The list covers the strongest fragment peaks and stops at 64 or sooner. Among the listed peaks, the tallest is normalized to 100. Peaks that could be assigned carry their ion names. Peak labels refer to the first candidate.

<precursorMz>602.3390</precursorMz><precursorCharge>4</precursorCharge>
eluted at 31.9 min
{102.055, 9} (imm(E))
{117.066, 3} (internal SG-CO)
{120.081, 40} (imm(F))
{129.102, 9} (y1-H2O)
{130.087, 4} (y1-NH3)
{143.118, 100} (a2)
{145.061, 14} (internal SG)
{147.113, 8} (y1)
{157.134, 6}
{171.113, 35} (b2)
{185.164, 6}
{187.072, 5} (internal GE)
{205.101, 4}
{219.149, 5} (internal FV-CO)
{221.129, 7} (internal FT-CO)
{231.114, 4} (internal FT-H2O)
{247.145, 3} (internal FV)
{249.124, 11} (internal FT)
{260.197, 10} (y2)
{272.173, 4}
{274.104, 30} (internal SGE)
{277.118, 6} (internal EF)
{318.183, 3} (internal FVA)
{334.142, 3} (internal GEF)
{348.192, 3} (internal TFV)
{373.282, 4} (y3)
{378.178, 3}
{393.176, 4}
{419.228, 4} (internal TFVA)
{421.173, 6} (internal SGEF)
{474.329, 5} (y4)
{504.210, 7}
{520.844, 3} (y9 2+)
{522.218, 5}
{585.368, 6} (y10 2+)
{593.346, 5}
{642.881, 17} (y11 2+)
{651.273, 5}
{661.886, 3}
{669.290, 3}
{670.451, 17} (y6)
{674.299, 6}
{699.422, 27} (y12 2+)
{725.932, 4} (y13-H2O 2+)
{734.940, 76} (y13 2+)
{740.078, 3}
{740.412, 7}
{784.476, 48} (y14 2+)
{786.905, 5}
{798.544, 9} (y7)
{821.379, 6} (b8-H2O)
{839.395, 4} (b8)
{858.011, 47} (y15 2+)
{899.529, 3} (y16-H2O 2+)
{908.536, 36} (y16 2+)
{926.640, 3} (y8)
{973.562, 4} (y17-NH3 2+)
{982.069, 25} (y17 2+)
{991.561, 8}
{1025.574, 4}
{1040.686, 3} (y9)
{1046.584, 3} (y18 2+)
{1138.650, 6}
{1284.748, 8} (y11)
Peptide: AVSGEFTFVAIDENKKPVTILK - very strong
Modifications: none; Elemental formula: C111H180N26O33; Theoretical neutral mass: 2405.3206 Da; Precursor mass error: +2.6 ppm; Intensity explained: 88%; Backbone bonds with an ion: 18 of 21; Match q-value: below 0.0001; Protein: Thioesterase superfamily protein (Celly_2280, F0RGA9); Residues: 107-128; Measured neutral mass: 2405.327 Da; Order not fixed by the main ion series: A1-V2, S3-G4, P17-V18

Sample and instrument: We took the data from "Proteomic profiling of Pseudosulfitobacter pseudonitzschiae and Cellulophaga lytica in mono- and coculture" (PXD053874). Organisms in this study: Cellulophaga lytica and Pseudosulfitobacter pseudonitzschiae. Conditions of this sample: material: cells from agar colonies; medium: RMAR agar (1.2% agar). The digesting enzyme was trypsin. MS2 spectra: HCD, acquired on Orbitrap Exploris 480.